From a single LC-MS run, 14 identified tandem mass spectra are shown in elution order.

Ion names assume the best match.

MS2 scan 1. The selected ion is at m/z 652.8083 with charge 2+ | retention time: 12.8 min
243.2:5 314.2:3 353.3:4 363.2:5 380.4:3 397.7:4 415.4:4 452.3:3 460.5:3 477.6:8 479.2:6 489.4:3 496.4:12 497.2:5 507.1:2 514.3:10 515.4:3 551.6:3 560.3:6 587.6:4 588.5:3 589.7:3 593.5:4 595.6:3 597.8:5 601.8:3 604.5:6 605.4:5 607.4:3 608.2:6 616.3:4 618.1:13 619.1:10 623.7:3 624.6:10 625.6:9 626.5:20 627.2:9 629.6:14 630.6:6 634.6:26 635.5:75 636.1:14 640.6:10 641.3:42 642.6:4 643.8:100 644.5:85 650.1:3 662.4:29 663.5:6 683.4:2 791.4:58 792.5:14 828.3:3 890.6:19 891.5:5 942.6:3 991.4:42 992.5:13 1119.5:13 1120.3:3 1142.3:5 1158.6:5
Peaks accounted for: 243.2 (b3), 314.2 (b4), 363.2 (y3), 415.4 (b5), 496.4 (b6-18 or y9^2), 514.3 (b6), 515.4 (b6 isotope), 560.3 (y11^2), 626.5 (b7-17), 643.8 (precursor-18^2), 662.4 (y6), 663.5 (y6 isotope), 683.4 (b8-17), 791.4 (y7), 792.5 (y7 isotope), 828.3 (b9), 890.6 (y8), 891.5 (y8 isotope), 942.6 (b10), 991.4 (y9), 992.5 (y9 isotope), 1119.5 (y11), 1158.6 (b12)
Rank 1: NAGATVEGQNSEK
Confidence in the match: firm
PTMs: none | Molecular formula: C51H85N17O23 | Precursor mass error: +1.2 ppm | Source protein: Putative cell wall binding repeat-containing protein (SAMN02745229_04032, A0A1M6G673)

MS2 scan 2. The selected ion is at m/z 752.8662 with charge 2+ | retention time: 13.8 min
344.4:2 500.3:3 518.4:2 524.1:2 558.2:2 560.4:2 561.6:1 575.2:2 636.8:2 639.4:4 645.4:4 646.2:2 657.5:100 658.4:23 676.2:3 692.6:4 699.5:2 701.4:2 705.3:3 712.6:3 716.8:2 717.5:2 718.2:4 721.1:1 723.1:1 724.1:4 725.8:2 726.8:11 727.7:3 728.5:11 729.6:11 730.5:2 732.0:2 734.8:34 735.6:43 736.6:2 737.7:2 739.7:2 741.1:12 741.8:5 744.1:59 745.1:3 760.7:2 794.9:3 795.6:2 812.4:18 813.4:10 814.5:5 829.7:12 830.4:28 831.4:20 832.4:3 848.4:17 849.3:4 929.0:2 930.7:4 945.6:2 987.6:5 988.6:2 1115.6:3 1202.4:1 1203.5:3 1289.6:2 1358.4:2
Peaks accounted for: 500.3 (b5-18), 518.4 (b5), 560.4 (y6), 639.4 (y7-18), 645.4 (y14^2), 657.5 (y7), 676.2 (b7), 728.5 (y8), 744.1 (precursor-18^2), 812.4 (y9-17), 813.4 (y9-17 isotope), 829.7 (y9), 830.4 (b9-18), 848.4 (b9), 849.3 (b9 isotope), 930.7 (y10), 945.6 (b10), 987.6 (y11), 988.6 (y11 isotope), 1289.6 (y14)
Rank 1: TNSSQGTTAPPTGGTK
Confidence in the match: firm
PTMs: none | Molecular formula: C60H101N19O26 | Precursor mass error: +0.9 ppm | Source protein: Uncharacterized protein (SAMN02745229_01294, A0A1M5X4Z7)

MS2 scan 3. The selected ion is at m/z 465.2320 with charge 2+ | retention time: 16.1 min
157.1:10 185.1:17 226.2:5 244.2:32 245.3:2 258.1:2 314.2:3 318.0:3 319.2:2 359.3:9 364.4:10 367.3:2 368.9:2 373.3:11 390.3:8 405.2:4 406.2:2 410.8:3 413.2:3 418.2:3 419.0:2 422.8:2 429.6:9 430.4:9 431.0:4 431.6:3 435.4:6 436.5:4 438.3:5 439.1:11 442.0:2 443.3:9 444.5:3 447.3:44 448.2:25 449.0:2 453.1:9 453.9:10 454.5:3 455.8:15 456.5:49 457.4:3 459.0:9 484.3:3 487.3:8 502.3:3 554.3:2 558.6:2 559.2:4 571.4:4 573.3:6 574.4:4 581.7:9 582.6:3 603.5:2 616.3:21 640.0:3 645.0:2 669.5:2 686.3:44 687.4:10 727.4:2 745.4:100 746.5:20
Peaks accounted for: 157.1 (a2), 185.1 (b2), 226.2 (y2-18), 244.2 (y2), 314.2 (b3), 359.3 (y3), 364.4 (y6-18^2), 373.3 (y6^2), 443.3 (b4), 456.5 (precursor-18^2), 487.3 (y4), 554.3 (b5-17), 571.4 (b5), 616.3 (y5), 686.3 (b6), 687.4 (b6 isotope), 727.4 (y6-18), 745.4 (y6), 746.5 (y6 isotope)
Rank 1: ALEEQDPK
Confidence in the match: firm
PTMs: none | Molecular formula: C39H64N10O16 | Precursor mass error: -0.8 ppm | Source protein: Alpha-1,4 glucan phosphorylase (SAMN02745229_03087, A0A1M6B4F3)

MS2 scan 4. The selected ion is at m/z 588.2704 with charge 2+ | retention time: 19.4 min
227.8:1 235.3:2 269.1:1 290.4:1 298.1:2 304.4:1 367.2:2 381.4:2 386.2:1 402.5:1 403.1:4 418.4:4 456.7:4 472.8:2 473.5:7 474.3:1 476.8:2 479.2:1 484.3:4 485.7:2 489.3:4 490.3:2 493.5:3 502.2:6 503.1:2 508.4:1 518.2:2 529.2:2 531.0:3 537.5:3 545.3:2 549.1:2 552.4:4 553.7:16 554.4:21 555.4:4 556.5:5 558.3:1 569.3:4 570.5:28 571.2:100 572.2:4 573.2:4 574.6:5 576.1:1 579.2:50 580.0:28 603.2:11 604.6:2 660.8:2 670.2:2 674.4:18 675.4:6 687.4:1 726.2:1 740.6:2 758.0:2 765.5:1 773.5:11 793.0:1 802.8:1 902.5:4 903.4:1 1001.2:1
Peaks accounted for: 403.1 (b4), 418.4 (y3), 484.3 (b5-18), 489.3 (y4), 502.2 (b5), 503.1 (b5 isotope), 531.0 (y10^2), 545.3 (a6), 573.2 (b6), 579.2 (precursor-18^2), 603.2 (y5), 674.4 (y6), 675.4 (y6 isotope), 773.5 (y7), 902.5 (y8), 903.4 (y8 isotope)
Rank 1: DGTEVANAQDR
Confidence in the match: firm
PTMs: none | Molecular formula: C45H74N16O21 | Precursor mass error: +4.1 ppm | Source protein: Beta-galactosidase (SAMN02745229_03263, A0A1M6C3T4)

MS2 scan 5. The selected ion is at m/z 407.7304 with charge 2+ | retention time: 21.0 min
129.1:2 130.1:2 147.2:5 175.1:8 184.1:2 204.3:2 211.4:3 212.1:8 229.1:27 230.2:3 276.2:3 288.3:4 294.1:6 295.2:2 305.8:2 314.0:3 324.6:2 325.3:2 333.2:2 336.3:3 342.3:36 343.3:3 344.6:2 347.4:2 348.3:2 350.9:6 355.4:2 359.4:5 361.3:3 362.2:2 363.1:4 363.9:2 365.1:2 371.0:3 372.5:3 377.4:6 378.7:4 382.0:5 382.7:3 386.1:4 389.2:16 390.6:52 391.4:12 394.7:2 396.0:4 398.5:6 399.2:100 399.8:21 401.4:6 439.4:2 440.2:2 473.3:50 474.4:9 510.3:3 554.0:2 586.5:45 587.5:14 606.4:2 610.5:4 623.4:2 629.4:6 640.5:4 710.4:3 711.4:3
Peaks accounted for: 175.1 (y1), 212.1 (b2-17), 229.1 (b2), 288.3 (y2), 325.3 (b3-17), 342.3 (b3), 359.4 (y3), 399.2 (precursor-18^2), 439.4 (b4-17), 473.3 (y4), 474.4 (y4 isotope), 510.3 (b5-17), 586.5 (y5), 587.5 (y5 isotope), 623.4 (b6-17), 640.5 (b6)
Rank 1: NNINALR
Confidence in the match: firm
PTMs: none | Molecular formula: C33H59N13O11 | Precursor mass error: +0.7 ppm

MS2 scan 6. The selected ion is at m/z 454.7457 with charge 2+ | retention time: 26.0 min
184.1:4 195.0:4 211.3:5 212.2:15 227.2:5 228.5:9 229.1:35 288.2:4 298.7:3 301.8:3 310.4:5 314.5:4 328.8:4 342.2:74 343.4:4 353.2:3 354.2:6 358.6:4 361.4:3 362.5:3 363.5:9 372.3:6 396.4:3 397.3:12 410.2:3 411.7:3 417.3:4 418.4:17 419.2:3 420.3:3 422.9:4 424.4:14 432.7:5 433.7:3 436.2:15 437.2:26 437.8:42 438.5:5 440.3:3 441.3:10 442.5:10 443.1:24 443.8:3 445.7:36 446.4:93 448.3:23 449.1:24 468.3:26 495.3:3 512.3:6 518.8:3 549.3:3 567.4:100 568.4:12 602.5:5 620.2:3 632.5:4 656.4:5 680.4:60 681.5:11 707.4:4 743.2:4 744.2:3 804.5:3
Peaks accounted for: 212.2 (b2-17), 229.1 (b2), 342.2 (b3), 397.3 (y3), 424.4 (b4-17), 441.3 (b4), 445.7 (precursor-18^2), 468.3 (y4), 495.3 (b5-17), 512.3 (b5), 549.3 (y5-18), 567.4 (y5), 568.4 (y5 isotope), 680.4 (y6), 681.5 (y6 isotope)
Rank 1: NNIVASYK
Confidence in the match: firm
PTMs: none | Molecular formula: C40H65N11O13 | Precursor mass error: +0.6 ppm | Source protein: Carbamoyl phosphate synthase large chain (carB, A0A1M6BF67)

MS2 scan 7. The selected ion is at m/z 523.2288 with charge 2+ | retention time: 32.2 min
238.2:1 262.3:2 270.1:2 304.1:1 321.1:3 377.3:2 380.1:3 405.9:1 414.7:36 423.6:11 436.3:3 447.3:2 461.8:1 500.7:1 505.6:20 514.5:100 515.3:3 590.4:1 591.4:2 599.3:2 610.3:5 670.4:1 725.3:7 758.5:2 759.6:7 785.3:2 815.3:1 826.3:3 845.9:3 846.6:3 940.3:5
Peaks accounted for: 321.1 (y3), 436.3 (y4), 447.3 (b4), 514.5 (precursor-18^2), 599.3 (y5), 610.3 (b5), 725.3 (b6), 815.3 (y7-18), 826.3 (b7), 940.3 (b8)
Rank 1: LVSM(ox)YDTNS
Confidence in the match: firm
PTMs: oxidation on M4 | Molecular formula: C43H68N10O18S | Precursor mass error: -0.3 ppm | Source protein: Pyruvate:ferredoxin oxidoreductase (SAMN02745229_01393, A0A1M5XY24)

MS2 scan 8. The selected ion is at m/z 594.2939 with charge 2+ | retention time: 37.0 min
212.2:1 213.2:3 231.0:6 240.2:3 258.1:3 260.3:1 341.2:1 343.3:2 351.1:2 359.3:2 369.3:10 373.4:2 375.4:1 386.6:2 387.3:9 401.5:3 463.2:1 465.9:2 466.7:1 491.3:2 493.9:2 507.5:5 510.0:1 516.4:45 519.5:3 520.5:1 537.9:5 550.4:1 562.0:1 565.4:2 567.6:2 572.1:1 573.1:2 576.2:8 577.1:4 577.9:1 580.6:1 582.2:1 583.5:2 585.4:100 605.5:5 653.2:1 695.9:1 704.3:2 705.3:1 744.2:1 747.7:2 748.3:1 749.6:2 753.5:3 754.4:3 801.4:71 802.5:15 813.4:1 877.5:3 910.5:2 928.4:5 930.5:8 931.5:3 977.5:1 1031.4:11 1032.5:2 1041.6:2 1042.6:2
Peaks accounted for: 240.2 (b3-18), 258.1 (b3), 359.3 (a4), 369.3 (b4-18), 387.3 (b4), 401.5 (y7^2), 516.4 (y9^2), 583.5 (b6), 585.4 (precursor-18^2), 605.5 (y5), 801.4 (y7), 802.5 (y7 isotope), 928.4 (b9), 930.5 (y8), 931.5 (y8 isotope), 1031.4 (y9), 1032.5 (y9 isotope)
Rank 1: GVTEPVDDDLK
Confidence in the match: firm
PTMs: none | Molecular formula: C50H82N12O21 | Precursor mass error: +1.3 ppm | Source protein: Methionine--tRNA ligase (metG, A0A1M5ZXV0)

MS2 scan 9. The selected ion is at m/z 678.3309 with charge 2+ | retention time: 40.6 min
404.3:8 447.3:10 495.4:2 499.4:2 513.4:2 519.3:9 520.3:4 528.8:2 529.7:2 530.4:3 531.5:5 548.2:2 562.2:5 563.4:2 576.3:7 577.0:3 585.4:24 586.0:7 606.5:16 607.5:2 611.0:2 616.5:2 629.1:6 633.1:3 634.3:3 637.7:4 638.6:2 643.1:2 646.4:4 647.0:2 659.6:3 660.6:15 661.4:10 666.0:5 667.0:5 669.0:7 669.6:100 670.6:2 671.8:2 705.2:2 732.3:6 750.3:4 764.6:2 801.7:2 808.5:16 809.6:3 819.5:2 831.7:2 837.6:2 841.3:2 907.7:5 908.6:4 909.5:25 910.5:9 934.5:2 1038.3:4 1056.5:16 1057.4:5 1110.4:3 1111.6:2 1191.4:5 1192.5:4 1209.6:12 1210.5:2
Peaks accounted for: 404.3 (y4), 447.3 (b4), 519.3 (y5), 528.8 (y10^2), 530.4 (b5-18), 585.4 (y11^2), 606.5 (y6), 607.5 (y6 isotope), 661.4 (b6-18), 669.6 (precursor-18^2), 732.3 (b7-18), 750.3 (b7), 808.5 (y8), 809.6 (y8 isotope), 819.5 (b8-18), 909.5 (y9), 910.5 (y9 isotope), 934.5 (b9-18), 1056.5 (y10), 1057.4 (y10 isotope), 1110.4 (b11), 1209.6 (b12), 1210.5 (b12 isotope)
Rank 1: VSIM(ox)TMASDSAVK
Confidence in the match: firm
PTMs: oxidation on M4 | Molecular formula: C55H98N14O21S2 | Precursor mass error: +0.0 ppm | Source protein: Alanine--tRNA ligase (alaS, A0A1M5ZIY5)

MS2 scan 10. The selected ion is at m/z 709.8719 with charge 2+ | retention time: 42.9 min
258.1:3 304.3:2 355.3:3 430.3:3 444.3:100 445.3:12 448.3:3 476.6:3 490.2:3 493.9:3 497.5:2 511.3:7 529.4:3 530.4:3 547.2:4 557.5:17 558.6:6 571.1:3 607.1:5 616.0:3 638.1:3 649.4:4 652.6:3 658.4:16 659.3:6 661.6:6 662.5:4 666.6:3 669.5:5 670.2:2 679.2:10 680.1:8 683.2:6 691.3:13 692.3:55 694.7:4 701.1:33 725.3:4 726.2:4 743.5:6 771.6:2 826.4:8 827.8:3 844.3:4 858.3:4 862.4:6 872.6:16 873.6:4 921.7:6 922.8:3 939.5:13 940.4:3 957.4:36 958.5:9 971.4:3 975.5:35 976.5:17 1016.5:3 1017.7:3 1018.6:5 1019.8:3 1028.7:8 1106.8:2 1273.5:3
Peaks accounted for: 258.1 (y2-18), 430.3 (b5-18), 444.3 (y4), 445.3 (y4 isotope), 448.3 (b5), 529.4 (b6-18), 547.2 (b6), 557.5 (y5), 558.6 (y5 isotope), 616.0 (y12^2), 658.4 (y6), 659.3 (y6 isotope), 701.1 (precursor-18^2), 743.5 (b8-18), 862.4 (b9), 872.6 (y8), 873.6 (y8 isotope), 957.4 (b10-18), 958.5 (b10-18 isotope), 975.5 (b10), 976.5 (b10 isotope), 1028.7 (y10)
Rank 1: TSTTGVDVTIPAEK
Confidence in the match: firm
PTMs: none | Molecular formula: C60H103N15O24 | Precursor mass error: -0.6 ppm | Source protein: DUF1680 family protein (SAMN02745229_03546, A0A1M6DJG9)

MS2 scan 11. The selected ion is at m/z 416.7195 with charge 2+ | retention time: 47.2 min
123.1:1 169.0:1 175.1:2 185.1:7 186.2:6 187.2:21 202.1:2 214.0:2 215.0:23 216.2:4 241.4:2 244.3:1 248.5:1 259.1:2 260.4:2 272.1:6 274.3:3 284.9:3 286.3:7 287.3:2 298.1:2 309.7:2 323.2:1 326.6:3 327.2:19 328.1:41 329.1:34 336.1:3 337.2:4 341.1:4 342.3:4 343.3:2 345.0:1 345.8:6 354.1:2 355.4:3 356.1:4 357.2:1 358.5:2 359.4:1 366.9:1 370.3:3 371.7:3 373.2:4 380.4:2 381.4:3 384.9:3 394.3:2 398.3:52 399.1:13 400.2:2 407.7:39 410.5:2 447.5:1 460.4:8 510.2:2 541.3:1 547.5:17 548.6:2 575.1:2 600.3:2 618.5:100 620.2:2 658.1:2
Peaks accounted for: 187.2 (a2), 215.0 (b2), 274.3 (y2), 286.3 (b3), 309.7 (y5^2), 373.2 (b4), 407.7 (precursor-18^2), 460.4 (y3), 547.5 (y4), 548.6 (y4 isotope), 618.5 (y5)
Rank 1: DVASWVR
Confidence in the match: firm
PTMs: none | Molecular formula: C37H57N11O11 | Precursor mass error: +0.7 ppm | Source protein: Beta-galactosidase (SAMN02745229_03263, A0A1M6C3T4)

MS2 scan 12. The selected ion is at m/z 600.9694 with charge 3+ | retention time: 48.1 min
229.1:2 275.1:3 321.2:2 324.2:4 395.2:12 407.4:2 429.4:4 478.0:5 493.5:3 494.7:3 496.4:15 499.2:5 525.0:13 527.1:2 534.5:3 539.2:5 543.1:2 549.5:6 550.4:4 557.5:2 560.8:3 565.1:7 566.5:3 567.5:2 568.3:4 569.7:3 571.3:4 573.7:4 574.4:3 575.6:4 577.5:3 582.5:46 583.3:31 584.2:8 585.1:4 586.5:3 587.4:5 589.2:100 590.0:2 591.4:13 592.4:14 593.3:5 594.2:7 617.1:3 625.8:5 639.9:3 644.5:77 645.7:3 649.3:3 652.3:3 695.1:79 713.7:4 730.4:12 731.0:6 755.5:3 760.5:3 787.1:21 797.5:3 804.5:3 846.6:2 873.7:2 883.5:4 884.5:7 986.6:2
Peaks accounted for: 229.1 (b2), 395.2 (b4-18 or y3-18), 496.4 (b5-18), 525.0 (y16^3), 571.3 (b6), 587.4 (y11^2), 644.5 (y13^2), 695.1 (b15^2 or y14^2), 730.4 (y15^2), 787.1 (y16^2)
Rank 1: EVLATGGGMILGSDSHTR
Confidence in the match: good
PTMs: none | Molecular formula: C74H125N23O27S | Precursor mass error: +1.5 ppm | Source protein: Aconitate hydratase (SAMN02745229_03088, A0A1M6B4F6)

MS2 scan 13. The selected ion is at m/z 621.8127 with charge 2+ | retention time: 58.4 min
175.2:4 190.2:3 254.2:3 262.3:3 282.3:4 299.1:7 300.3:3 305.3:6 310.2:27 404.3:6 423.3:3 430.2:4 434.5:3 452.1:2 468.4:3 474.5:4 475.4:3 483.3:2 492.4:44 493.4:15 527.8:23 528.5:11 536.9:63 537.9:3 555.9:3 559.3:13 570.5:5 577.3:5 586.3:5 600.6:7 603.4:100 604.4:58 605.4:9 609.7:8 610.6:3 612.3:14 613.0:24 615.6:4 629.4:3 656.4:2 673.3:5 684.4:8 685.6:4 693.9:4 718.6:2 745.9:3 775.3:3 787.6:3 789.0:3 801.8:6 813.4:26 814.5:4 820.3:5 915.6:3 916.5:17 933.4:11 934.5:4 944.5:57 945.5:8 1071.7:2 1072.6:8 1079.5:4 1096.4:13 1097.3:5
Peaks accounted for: 282.3 (b3-17), 299.1 (b3), 310.2 (y2), 423.3 (y3), 430.2 (b4), 527.8 (y8-18^2), 536.9 (y8^2), 559.3 (b5), 570.5 (y4), 613.0 (precursor-18^2), 673.3 (b6), 684.4 (y5), 685.6 (y5 isotope), 813.4 (y6), 814.5 (y6 isotope), 820.3 (b7), 915.6 (b8-18), 916.5 (b8-17), 933.4 (b8), 934.5 (b8 isotope), 944.5 (y7), 945.5 (y7 isotope), 1072.6 (y8), 1079.5 (b9-17), 1096.4 (b9), 1097.3 (b9 isotope)
Rank 1: GLQMENFIYK
Confidence in the match: firm
PTMs: none | Molecular formula: C57H87N13O16S | Precursor mass error: -0.5 ppm | Source protein: 1,4-alpha-glucan branching enzyme (SAMN02745229_00033, A0A1M5PM82)

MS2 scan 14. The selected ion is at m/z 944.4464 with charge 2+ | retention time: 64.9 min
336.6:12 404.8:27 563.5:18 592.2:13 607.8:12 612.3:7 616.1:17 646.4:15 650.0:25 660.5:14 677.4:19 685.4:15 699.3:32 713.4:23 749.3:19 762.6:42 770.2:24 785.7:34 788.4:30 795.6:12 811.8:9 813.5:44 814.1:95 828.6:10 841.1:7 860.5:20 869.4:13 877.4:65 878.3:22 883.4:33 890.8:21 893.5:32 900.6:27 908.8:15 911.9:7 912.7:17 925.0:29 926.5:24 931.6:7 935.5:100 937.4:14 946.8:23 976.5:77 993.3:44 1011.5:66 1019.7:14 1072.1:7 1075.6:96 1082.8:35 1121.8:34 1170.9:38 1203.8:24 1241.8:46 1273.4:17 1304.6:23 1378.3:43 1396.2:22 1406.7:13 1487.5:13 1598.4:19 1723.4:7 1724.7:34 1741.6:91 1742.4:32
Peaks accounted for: 563.5 (y5), 677.4 (y6), 685.4 (b6), 788.4 (y7-18), 813.5 (y15^2 or b7), 877.4 (y8), 878.3 (y8 isotope), 935.5 (precursor-18^2), 976.5 (y9), 1011.5 (b9), 1075.6 (y10), 1203.8 (y11), 1304.6 (y12), 1724.7 (b16-17)
Rank 1: DFYGTTQVVAENADMVK
Confidence in the match: firm
PTMs: none | Molecular formula: C82H126N20O29S | Precursor mass error: +3.3 ppm | Source protein: Aspartate--tRNA ligase (aspS, A0A1M6BWM7)

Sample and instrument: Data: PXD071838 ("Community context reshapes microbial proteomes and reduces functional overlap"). Enzyme used for proteolysis: trypsin. Note that fragmentation was by CID. Expect fragment mass errors of up to 0.5 m/z.